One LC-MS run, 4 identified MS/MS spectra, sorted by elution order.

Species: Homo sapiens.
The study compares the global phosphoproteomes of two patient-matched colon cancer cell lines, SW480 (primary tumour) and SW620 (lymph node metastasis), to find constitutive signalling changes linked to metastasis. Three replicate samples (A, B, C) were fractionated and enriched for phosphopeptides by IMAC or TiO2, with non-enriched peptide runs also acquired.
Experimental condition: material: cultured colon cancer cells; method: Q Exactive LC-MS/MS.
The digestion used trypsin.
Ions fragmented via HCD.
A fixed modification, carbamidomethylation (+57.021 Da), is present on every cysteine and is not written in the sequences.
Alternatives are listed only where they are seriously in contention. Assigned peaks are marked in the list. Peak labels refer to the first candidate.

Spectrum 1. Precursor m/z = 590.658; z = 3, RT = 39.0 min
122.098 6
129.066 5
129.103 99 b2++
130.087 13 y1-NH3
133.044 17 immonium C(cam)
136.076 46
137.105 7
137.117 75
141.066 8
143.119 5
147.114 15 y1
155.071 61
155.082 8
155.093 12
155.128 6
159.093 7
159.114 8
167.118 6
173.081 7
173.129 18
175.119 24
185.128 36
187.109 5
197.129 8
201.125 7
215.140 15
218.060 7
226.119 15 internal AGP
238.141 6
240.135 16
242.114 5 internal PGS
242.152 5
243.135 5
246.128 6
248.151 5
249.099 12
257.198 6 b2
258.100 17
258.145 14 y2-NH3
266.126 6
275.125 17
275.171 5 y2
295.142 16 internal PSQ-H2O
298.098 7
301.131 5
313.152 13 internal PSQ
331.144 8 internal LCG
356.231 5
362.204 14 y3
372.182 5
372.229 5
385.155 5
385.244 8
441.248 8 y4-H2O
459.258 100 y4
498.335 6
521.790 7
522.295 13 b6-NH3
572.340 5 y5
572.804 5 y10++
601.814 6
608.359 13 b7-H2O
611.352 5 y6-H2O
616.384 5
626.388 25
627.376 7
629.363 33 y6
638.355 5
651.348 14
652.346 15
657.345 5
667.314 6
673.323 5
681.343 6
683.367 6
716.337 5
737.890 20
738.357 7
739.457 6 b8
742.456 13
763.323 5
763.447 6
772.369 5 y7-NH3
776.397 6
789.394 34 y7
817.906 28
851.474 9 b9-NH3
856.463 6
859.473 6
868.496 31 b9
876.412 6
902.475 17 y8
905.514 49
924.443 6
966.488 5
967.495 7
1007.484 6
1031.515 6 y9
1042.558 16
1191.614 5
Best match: KKAGPGSLELCGLPSQK
Certainty: firm, 99%
PTMs: only the fixed ones
Intensity explained: 38%
Cleavages seen: 11 of 16
From protein: Ribosomal RNA processing protein 1 homolog B (RRP1B, Q14684)
Taxon: Homo sapiens
Order not shown by the fragments: A3-S7

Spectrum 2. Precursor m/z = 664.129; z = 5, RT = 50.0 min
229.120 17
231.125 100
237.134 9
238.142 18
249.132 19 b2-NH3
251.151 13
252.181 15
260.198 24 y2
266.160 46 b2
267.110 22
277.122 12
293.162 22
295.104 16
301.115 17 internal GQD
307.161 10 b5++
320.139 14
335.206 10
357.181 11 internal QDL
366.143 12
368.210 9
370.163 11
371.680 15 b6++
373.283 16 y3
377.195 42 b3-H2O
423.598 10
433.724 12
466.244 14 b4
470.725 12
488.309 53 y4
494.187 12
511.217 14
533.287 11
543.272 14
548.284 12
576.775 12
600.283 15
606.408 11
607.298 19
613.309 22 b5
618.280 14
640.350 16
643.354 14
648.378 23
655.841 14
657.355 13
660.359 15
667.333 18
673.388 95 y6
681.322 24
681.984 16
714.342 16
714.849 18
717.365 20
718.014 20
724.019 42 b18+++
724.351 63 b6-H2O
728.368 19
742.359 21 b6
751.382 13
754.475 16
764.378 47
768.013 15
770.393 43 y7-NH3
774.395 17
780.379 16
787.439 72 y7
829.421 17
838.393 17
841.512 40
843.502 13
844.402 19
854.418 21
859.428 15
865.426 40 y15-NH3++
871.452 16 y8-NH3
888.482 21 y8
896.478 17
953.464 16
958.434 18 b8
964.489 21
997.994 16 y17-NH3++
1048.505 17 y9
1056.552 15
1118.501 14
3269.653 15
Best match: KHEAFETDFTVHKDRVNDVCTNGQDLIK
Certainty: good, 90%
PTMs: only the fixed ones
Intensity explained: 41%
Cleavages seen: 13 of 27
From protein: Spectrin alpha chain, non-erythrocytic 1 (SPTAN1, Q13813)
Taxon: Homo sapiens
Order not shown by the fragments: K1-H2, E3-A4, T7-D8, F9-D18, G23-Q24, I27-K28

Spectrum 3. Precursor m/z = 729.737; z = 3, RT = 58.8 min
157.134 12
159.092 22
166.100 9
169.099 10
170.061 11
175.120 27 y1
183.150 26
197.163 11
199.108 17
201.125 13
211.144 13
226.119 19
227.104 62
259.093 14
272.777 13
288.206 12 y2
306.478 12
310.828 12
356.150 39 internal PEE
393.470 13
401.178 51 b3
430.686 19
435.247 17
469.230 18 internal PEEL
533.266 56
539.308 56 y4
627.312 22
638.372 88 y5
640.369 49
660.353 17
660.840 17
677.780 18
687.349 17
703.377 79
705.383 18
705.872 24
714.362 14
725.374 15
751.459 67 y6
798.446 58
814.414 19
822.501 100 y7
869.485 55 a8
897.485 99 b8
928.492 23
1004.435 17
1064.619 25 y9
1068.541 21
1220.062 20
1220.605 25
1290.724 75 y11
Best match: REDKSPIAPEELALVHNLR
Certainty: firm, 99%
PTMs: none
Intensity explained: 45%
Cleavages seen: 9 of 18
From protein: Small ribosomal subunit protein mS29 (DAP3, P51398)
Taxon: Homo sapiens
Order not shown by the fragments: R1-D3, K4-A8, P9-E10, E11-L12, H16-N17

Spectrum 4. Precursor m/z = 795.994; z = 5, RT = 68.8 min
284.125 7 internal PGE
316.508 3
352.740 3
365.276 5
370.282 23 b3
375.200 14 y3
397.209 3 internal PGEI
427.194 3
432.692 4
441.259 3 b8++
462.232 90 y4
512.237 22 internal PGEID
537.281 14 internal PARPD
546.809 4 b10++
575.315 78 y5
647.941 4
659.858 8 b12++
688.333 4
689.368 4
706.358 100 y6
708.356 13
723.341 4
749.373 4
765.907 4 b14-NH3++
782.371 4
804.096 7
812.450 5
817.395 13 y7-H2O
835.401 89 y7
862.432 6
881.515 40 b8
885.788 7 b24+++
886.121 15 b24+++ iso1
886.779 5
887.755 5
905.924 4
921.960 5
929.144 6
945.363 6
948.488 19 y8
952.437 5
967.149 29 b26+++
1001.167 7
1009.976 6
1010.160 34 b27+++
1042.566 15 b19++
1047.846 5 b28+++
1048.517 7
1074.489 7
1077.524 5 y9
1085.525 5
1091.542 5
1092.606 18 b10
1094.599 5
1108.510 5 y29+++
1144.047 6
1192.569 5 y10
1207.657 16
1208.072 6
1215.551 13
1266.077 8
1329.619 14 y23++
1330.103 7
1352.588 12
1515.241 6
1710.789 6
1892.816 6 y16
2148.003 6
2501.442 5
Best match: KLKPGEIDPNPETKPARPDPIDMDEDELEMLSEAR
Certainty: good, 90%
PTMs: none
Intensity explained: 74%
Cleavages seen: 15 of 34
From protein: Cell division cycle 5-like protein (CDC5L, Q99459)
Taxon: Homo sapiens
Order not shown by the fragments: K1-K3, P4-E6, I7-D8, P9-N10, P11-E12, T13-D19, P20-D24, E33-R35